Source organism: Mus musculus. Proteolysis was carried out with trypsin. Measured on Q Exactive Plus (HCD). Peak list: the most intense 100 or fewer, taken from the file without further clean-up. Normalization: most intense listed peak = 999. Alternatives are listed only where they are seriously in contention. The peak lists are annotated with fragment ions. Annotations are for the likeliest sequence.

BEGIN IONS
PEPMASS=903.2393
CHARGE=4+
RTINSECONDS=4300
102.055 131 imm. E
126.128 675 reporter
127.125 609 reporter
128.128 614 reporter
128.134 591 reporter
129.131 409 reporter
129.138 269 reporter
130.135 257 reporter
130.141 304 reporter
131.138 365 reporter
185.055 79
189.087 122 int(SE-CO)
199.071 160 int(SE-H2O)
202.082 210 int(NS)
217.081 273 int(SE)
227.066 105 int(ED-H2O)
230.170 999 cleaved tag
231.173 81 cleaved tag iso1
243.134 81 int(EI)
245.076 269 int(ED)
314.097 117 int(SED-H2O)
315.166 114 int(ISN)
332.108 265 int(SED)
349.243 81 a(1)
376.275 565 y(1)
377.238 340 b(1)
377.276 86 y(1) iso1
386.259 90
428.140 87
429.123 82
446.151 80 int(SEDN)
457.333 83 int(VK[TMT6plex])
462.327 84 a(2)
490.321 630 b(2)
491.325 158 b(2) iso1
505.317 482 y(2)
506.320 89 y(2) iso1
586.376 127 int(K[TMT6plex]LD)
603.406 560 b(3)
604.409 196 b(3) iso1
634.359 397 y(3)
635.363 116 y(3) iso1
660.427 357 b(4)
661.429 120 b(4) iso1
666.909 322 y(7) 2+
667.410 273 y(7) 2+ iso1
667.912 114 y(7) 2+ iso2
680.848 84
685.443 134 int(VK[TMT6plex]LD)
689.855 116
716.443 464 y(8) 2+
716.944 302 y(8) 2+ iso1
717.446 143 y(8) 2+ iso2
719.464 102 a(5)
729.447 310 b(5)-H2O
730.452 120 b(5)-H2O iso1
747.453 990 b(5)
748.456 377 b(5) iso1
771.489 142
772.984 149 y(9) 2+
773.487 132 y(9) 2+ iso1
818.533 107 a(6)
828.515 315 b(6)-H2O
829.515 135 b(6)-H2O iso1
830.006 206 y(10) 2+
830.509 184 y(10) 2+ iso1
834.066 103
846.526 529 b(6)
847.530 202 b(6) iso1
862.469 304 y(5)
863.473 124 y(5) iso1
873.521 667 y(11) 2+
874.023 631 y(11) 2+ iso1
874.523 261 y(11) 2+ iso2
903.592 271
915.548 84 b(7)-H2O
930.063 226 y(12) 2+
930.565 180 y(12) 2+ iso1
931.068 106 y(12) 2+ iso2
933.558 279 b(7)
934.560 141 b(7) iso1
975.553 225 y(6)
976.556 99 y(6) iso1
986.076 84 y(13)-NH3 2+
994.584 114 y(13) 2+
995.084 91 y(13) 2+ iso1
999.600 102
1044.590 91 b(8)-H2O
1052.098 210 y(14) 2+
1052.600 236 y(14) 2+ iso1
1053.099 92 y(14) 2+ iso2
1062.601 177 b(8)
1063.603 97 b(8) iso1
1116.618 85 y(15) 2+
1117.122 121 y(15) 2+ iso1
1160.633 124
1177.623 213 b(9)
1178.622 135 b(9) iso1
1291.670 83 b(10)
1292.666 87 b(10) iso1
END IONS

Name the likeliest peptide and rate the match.
  [TMT6plex]-FIIGSVSEDNSEDEISNLVK[TMT6plex]LDLEEK[TMT6plex]	99%

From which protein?
Acetyl-CoA carboxylase 1 (Acaca, Q5SWU9), residues 19 to 44.

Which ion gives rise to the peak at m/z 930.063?
Ion y(12) 2+ is the peak at m/z 930.063: the last 12 residues (ISNLVKLDLEEK), charge 2+.